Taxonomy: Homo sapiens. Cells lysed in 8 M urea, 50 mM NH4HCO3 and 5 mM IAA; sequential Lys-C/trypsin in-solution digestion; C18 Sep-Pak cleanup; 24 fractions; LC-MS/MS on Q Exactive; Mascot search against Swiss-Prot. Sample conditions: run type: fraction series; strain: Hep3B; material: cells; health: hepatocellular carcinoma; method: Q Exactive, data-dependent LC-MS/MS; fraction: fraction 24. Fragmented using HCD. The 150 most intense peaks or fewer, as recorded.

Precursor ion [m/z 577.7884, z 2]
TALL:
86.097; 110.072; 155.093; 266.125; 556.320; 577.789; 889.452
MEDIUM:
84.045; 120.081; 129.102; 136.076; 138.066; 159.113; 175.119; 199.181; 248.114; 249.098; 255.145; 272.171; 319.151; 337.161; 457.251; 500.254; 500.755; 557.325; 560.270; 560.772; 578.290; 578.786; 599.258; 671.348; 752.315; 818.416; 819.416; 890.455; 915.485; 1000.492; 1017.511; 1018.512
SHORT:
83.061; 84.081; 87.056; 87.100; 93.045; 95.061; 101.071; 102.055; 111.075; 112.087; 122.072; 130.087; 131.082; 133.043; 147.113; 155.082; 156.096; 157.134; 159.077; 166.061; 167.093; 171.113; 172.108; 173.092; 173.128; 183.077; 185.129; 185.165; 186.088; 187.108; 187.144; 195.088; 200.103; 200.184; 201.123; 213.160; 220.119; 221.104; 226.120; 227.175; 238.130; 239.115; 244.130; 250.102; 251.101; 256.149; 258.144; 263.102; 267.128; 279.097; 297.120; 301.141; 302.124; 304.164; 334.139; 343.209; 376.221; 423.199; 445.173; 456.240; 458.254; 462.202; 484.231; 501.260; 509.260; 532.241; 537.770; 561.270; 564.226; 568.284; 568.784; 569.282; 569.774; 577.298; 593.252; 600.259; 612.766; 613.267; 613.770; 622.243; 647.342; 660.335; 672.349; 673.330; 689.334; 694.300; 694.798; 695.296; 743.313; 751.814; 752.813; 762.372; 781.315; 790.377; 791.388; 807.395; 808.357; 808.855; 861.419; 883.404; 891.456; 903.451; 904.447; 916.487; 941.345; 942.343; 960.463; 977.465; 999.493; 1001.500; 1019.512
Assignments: 175.119 is y1 +R, 272.171 is y2 +P, 457.251 is y4 +GQ, 556.320 is y5 +V, 671.348 is y6 +D, 818.416 is y7 +F, 889.452 is y8 +A, 1017.511 is y9 +Q, 509.260 is y9 2+, 266.125 is b2 +HQ, 337.161 is b3 +A, 484.231 is b4 +F, 599.258 is b5 +D, 883.404 is b8 +VGQ, 255.145 is y2-NH3, 999.493 is y9-H2O, 1000.492 is y9-NH3, 500.254 is y9-H2O 2+, 248.114 is b2-H2O, 249.098 is b2-NH3, 319.151 is b3-H2O, 238.130 is a2, 568.784 is precursor-H2O 2+, 577.789 is precursor 2+, 172.108 is int(QA-CO), 186.088 is int(GQ), 200.103 is int(QA), 226.120 is int(QP), 263.102 is int(FD), 334.139 is int(AFD), 462.202 is int(QAFD), 84.045 is immonium Q-NH3, 101.071 is immonium Q, 110.072 is immonium H, 112.087 is immonium R-NH3, 120.081 is immonium F, 111.075 is immonium H 13C, 250.102 is b2-NH3 13C, 256.149 is y2-NH3 13C, 267.128 is b2 13C, 458.254 is y4 13C, 500.755 is y9-H2O 2+ 13C, 501.260 is y9-H2O 2+ 13C2, 557.325 is y5 13C, 569.282 is precursor-H2O 2+ 13C, 578.290 is precursor 2+ 13C, 578.786 is precursor 2+ 13C2, 600.259 is b5 13C, 672.349 is y6 13C, 819.416 is y7 13C, 890.455 is y8 13C, 891.456 is y8 13C2, 1001.500 is y9-NH3 13C, 1018.512 is y9 13C, 1019.512 is y9 13C2
Peptide call: HQAFDVGQPR (99%)
Mods: none
Calculated mass: 1153.5629 Da
Share of listed intensity explained: 65%
Measured neutral mass: 1153.562 Da